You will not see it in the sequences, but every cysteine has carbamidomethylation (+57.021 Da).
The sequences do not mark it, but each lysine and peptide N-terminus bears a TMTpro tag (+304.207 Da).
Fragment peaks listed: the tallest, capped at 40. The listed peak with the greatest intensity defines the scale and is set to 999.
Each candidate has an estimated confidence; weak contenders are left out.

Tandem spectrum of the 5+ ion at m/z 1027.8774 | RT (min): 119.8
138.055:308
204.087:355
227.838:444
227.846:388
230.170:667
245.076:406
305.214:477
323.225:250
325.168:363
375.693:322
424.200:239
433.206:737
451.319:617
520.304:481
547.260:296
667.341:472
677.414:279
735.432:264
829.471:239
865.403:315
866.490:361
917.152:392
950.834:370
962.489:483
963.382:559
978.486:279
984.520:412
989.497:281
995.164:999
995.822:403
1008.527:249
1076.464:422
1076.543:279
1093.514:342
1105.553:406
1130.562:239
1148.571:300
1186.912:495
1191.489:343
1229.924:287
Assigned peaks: y1+ +K = 451.319; y5+ = 866.490; y8++ +GNK = 735.432; y10++ +ST = 829.471; y13++ +DEN = 1008.527; y15++ +DE = 1130.562; y17+++ +GK = 917.152; y18+++ +T = 950.834; y19+++ +T = 984.520; y21+++ +M[+15.9949]E = 1076.543; y22+++ +S = 1105.553; y23+++ +E = 1148.571; y24+++ +D = 1186.912; y25+++ +E = 1229.924; b3+ +GGT = 520.304; b4+ +M[+15.9949] = 667.341; b6+ +T[+79.9663]D = 963.382; b7+ +L = 1076.464; b8+ +D = 1191.489; b6-H3PO4+ = 865.403; b7-H3PO4+ = 978.486; b8-H3PO4+ = 1093.514; int DE = 245.076; intact tag = 305.214
Proposed peptide: GGTM[+15.9949]T[+79.9663]DLDEQEDESM[+15.9949]ETTGKDEDENSTGNKGEQTK
Confidence: firm, 98%
Molecular formula: C179[13C]28H337N46[15N]8O89PS2
Monoisotopic mass: 5134.3386 Da
Intensity explained: 57%
Bond coverage: 19 of 34
Precursor neutral mass: 5134.351 Da

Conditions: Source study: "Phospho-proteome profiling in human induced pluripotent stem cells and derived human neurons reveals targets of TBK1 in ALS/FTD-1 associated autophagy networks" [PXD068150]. This one is from Homo sapiens. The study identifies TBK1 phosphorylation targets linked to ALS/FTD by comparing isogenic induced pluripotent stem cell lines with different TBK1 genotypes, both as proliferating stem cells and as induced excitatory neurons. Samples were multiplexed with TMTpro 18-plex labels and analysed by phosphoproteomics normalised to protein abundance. Protease for the digest: trypsin. The spectra were recorded with HCD fragmentation.